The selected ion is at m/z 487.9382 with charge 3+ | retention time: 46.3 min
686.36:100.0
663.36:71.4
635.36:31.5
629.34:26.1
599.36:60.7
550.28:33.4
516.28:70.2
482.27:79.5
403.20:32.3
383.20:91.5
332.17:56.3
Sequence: LAM[+15.9949]LAFLGFVVQH - 0.99
Modified residues: oxidation on M3
Matched intensity: 95%
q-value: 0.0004
Peptide ends: one end was not made by the enzyme
Stretches of unproven order: L1-M3, L4-A5, V11-H13
Ions assigned:
- 332.17: b3
- 383.20: y3
- 403.20: int(AM[+15.9949]LA)
- 482.27: y4
- 516.28: b5
- 599.36: b6-CH4SO
- 629.34: y5
- 635.36: a6
- 663.36: b6
- 686.36: y6

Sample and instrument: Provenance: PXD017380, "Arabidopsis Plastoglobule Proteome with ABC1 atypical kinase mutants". Biological source: Arabidopsis thaliana. Enzyme: trypsin. Data acquired on Q Exactive.